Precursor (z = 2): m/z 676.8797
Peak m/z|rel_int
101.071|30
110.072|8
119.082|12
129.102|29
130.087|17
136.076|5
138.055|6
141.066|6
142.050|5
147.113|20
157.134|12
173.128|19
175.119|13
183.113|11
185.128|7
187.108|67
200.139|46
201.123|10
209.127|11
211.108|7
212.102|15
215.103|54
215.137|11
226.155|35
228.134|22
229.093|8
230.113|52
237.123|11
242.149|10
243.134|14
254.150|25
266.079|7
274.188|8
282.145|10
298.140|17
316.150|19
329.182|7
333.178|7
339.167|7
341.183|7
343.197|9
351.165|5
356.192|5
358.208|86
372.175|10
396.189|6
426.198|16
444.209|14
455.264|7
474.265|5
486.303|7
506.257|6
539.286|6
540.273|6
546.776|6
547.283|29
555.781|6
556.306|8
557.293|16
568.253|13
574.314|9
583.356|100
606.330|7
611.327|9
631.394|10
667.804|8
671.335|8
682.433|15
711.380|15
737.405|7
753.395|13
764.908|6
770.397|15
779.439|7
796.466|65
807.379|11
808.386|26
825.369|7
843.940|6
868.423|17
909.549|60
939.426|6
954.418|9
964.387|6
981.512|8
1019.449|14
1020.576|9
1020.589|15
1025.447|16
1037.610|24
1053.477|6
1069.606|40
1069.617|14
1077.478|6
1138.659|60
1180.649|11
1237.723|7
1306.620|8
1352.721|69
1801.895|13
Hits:
  DVTQLNVPKPNK (0.99)
PTMs: none
Calculated monoisotopic mass: 1351.7460 Da
Intensity explained: 59%
Cleavages seen: 10 of 11
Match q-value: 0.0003
Organism: Nematostella vectensis
Annotation:
Q immonium: 101.071
y1-18: 129.102
y1-17: 130.087
y1: 147.113
internal-VT-28: 173.128
internal-VT-18: 183.113
a2: 187.108
internal-LN-28: 200.139
internal-VT: 201.123
internal-PN: 212.102
b2: 215.103
internal-PK: 226.155
internal-LN: 228.134
internal-TQ: 230.113
internal-QL: 242.149
b3-18: 298.140
b3: 316.150
internal-VTQ: 329.182
y3-17: 341.183
internal-TQL: 343.197
internal-QLN: 356.192
y3: 358.208
b4-18: 426.198
b4: 444.209
internal-QLNV: 455.264
y4: 486.303
b5-18: 539.286
b5: 557.293
y5: 583.356
b6: 671.335
b7: 770.397
y7-17: 779.439
y7: 796.466
y8: 909.549
y9-17: 1020.589
y9: 1037.610
y10: 1138.659
y11: 1237.723

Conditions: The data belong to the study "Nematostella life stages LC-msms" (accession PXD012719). The sample comes from Nematostella vectensis. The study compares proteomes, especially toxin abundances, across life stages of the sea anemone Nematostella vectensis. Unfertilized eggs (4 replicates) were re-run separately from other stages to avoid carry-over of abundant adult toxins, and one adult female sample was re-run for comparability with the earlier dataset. Protease for the digest: trypsin. Mass spectrometer: Q Exactive. Note that fragments of known charge are reported as if singly charged.